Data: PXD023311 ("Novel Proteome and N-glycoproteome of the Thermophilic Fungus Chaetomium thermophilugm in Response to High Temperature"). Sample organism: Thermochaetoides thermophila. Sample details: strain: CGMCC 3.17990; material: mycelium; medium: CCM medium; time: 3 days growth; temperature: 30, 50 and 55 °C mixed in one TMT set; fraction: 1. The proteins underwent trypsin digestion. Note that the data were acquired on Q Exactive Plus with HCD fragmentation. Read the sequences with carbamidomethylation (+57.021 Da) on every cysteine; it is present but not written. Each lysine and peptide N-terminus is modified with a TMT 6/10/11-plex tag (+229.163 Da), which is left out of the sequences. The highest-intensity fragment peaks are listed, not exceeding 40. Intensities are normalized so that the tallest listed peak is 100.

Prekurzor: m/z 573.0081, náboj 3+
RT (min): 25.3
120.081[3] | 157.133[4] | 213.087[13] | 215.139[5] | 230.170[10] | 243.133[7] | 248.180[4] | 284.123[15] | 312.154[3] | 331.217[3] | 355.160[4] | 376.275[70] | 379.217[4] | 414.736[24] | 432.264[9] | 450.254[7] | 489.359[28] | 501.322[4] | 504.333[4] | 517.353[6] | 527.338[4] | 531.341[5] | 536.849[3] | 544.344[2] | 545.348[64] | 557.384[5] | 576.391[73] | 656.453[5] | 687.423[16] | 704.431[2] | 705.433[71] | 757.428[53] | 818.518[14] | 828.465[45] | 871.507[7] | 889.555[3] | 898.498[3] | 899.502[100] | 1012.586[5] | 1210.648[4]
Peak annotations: 376.275 y(1) | 489.359 y(2) | 576.391 y(3) | 705.433 y(4) | 818.518 y(5) | 889.555 y(6) | 331.217 b(1) | 432.264 b(2) | 545.348 b(3) | 757.428 b(5) | 828.465 b(6) | 899.502 b(7) | 1012.586 b(8) | 687.423 y(4)-H2O | 527.338 b(3)-H2O | 1210.648 b(10)-H2O | 517.353 a(3) | 871.507 a(7) | 213.087 internal-PD | 215.139 internal-TI | 243.133 internal-IE | 284.123 internal-PDA | 355.160 internal-PDAA | 230.170 cleaved tag
Assignment: TTIPDAAIESIK (0.99)
Modified residues: only the fixed ones
Molecular formula: C71[13C]8H135N15[15N]2O24
Error: -2.9 ppm
Bond coverage: 10 of 11
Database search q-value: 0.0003
Source protein: Isocitrate dehydrogenase [NAD] subunit 2, mitochondrial (CTHT_0033640, G0S5U4)
Species: Chaetomium thermophilum
Order not shown by the fragments: P4-D5